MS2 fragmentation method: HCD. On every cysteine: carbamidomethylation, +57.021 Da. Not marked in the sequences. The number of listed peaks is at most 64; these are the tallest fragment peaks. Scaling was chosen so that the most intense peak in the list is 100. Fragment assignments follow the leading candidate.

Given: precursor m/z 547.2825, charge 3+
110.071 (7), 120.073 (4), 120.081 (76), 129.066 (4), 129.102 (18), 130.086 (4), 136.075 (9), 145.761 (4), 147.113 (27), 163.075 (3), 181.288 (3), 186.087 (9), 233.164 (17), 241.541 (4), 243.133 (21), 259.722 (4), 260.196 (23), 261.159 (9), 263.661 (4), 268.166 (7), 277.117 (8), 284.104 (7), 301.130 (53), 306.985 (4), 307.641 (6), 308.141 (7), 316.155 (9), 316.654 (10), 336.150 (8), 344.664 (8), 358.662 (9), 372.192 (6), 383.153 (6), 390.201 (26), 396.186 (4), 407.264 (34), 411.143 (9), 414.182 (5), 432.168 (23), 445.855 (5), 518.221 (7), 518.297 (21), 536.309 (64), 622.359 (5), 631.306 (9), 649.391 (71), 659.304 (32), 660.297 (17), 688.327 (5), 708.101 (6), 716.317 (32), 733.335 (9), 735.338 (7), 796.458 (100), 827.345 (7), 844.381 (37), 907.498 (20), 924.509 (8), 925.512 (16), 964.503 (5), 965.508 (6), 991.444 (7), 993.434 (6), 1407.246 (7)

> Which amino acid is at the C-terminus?
K = lysine.

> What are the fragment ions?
[(147.113, "y1 +K"), (260.196, "y2 +L"), (407.264, "y3 +F"), (536.309, "y4 +E"), (649.391, "y5 +L"), (796.458, "y6 +F"), (924.509, "y7 +Q"), (301.130, "b2 +YH"), (432.168, "b3 +M"), (716.317, "b6 +NLG"), (358.662, "b6^2"), (844.381, "b7 +Q"), (991.444, "b8 +F"), (129.102, "y1-H2O"), (130.086, "y1-NH3"), (518.297, "y4-H2O"), (907.498, "y7-NH3"), (964.503, "y8-NH3"), (827.345, "b7-NH3"), (414.182, "b7-NH3^2"), (688.327, "a6"), (186.087, "int. GQ"), (233.164, "int. FL-CO"), (243.133, "int. LE"), (261.159, "int. FL"), (277.117, "int. EF"), (372.192, "int. FLE-H2O"), (390.201, "int. FLE"), (110.071, "H immonium"), (120.081, "F immonium"), (136.075, "Y immonium"), (965.508, "y8-NH3 isotope")]

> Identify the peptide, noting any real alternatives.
{"YHMNLGQFLEFLK": 0.99}

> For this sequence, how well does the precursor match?
Error +1.7 ppm vs. calculated m/z 547.2816.

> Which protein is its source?
RWD domain-containing protein 2A (RWDD2A, Q9UIY3), residues 259 to 271.